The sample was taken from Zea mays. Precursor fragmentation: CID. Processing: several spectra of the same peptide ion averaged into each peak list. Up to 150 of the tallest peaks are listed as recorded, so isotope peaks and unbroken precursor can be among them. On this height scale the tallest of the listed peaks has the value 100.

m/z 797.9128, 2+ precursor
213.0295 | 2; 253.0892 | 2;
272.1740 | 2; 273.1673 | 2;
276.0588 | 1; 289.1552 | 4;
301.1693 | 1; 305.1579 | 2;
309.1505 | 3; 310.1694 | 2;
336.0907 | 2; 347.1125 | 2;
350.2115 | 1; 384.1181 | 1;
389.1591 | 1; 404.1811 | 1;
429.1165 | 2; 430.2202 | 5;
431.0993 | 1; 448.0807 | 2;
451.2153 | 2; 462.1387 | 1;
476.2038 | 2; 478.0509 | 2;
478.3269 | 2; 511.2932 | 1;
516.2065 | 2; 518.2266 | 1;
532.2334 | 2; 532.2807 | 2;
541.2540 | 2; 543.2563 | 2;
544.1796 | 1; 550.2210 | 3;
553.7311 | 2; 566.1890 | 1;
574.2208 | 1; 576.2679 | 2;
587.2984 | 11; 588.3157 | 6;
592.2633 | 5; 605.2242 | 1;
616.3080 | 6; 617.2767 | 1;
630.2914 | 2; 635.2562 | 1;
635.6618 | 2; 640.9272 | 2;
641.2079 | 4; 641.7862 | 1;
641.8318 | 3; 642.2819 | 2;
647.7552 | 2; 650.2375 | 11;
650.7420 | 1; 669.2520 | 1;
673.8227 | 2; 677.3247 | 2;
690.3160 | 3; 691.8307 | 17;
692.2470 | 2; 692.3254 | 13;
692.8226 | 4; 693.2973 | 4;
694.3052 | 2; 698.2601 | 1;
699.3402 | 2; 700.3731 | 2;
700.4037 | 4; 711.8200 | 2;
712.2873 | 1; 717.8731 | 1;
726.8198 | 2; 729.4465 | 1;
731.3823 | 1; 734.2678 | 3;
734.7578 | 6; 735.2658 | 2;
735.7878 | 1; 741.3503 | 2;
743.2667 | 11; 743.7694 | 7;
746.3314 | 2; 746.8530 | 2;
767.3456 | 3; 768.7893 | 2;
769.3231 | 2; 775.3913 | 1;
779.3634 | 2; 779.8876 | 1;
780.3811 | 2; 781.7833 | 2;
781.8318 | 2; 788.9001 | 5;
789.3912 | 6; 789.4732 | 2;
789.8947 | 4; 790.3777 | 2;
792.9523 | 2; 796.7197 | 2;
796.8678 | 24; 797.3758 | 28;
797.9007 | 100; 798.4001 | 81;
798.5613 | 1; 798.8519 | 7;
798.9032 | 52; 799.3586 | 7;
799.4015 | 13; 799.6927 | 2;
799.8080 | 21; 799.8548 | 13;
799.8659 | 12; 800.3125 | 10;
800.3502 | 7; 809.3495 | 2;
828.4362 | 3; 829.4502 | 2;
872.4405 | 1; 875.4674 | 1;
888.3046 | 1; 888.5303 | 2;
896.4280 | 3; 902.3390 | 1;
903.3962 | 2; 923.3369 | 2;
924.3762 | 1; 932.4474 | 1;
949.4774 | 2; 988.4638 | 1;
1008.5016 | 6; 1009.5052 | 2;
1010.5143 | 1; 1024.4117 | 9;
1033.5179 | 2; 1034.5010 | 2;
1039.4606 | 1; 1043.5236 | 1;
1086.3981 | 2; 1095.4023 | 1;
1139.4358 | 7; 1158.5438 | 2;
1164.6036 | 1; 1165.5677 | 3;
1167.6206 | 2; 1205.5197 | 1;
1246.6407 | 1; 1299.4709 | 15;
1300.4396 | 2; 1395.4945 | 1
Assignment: IVHSDSQQIPSVER - 0.90
Chemical formula: C67H111N21O24
Share of listed intensity explained: 38%
Residues whose order the peaks leave open: V2-H3, S6-Q7, P10-R14
Assignments:
350.2115	b3
587.2984	y5
700.3731	y6
741.3503	y13 2+
767.3456	b7
789.3912	p-NH3 2+
789.8947	p-NH3 2+ isotope
797.9007	p 2+
798.4001	p 2+ isotope
798.9032	p 2+ 2nd isotope
799.4015	p 2+ 3rd isotope
828.4362	y7
829.4502	y7 isotope
1043.5236	y9
1158.5438	y10